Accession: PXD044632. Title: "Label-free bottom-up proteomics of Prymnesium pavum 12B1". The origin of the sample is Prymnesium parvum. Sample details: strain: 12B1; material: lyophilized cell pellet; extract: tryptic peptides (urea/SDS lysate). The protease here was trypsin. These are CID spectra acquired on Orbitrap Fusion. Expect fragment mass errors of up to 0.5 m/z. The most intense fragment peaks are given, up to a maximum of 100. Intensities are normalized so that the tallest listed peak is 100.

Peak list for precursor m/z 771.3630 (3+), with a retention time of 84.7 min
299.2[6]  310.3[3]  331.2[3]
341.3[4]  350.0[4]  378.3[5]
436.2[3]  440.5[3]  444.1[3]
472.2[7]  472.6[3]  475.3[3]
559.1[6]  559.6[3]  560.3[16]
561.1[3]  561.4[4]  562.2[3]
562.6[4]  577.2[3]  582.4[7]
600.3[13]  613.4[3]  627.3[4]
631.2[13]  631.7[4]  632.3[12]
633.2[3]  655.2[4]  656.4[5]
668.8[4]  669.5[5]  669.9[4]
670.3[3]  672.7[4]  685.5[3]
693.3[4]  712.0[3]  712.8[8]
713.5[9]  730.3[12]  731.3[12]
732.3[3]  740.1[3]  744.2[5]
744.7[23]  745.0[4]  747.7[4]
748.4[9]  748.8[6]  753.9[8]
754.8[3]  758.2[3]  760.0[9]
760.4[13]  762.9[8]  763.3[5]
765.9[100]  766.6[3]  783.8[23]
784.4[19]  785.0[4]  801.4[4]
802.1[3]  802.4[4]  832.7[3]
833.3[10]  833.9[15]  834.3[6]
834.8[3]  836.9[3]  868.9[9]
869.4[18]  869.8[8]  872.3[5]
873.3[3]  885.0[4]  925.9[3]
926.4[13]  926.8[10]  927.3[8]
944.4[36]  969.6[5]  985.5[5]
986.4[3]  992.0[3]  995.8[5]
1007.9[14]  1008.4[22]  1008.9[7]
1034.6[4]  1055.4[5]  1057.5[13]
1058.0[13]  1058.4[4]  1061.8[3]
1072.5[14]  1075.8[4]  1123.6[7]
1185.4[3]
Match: QAVYDAVAASTLHDNELGM[Oxidation]YK
ID confidence: 99%
Alternative assignments: none
Modifications: oxidation on M19
Explained intensity: 19%
Bond coverage: 9 of 20
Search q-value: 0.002
Protein match: Uncharacterized protein (AB1Y20_020885, A0AB34JUU1)
Location: 940-960
Measured neutral mass: 2311.067 Da
Order not fixed by the main ion series: Q1-A2, A8-H13, D14-E16, L17-M19, Y20-K21
Peak assignments: [(310.3, "y2 +YK"), (627.3, "y5 +LGM[Oxidation]"), (985.5, "y8 +DNE"), (783.8, "y14(2+)"), (833.3, "y15(2+) +V"), (868.9, "y16(2+) +A"), (926.4, "y17(2+) +D"), (1007.9, "y18(2+) +Y"), (1057.5, "y19(2+) +V"), (299.2, "b3 +QAV"), (577.2, "b5 +YD"), (560.3, "b5-NH3"), (631.2, "b6-NH3"), (730.3, "b7-NH3"), (561.1, "b5-NH3 isotope"), (986.4, "y8 isotope")]